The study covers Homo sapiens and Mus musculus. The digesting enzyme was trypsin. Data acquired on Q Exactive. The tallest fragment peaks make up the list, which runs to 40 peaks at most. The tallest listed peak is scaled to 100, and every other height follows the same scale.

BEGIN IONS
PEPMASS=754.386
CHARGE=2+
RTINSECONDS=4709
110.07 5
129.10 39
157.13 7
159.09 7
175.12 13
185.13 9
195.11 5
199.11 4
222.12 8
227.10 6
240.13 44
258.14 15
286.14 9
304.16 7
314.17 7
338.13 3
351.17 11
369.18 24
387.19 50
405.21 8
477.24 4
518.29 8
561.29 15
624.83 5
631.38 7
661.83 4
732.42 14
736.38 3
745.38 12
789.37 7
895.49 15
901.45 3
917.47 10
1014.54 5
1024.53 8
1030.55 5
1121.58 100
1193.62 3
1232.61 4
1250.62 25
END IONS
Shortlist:
  EKEPEYTLLTER [almost certain]
PTMs: none
Theoretical neutral mass: 1506.7566 Da
Intensity explained: 70%
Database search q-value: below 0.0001
Taxon: Homo sapiens
Precursor neutral mass: 1506.757 Da
Order taken from the database: E1-K2
Peak identities:
175.12  y1
199.11  EP-CO internal
227.10  EP internal
240.13  b2-H2O
258.14  b2
304.16  y2
369.18  b3-H2O
387.19  b3
405.21  y3
518.29  y4
561.29  y9^2
631.38  y5
732.42  y6
745.38  prec-H2O^2
895.49  y7
1024.53  y8
1121.58  y9
1232.61  y10-H2O
1250.62  y10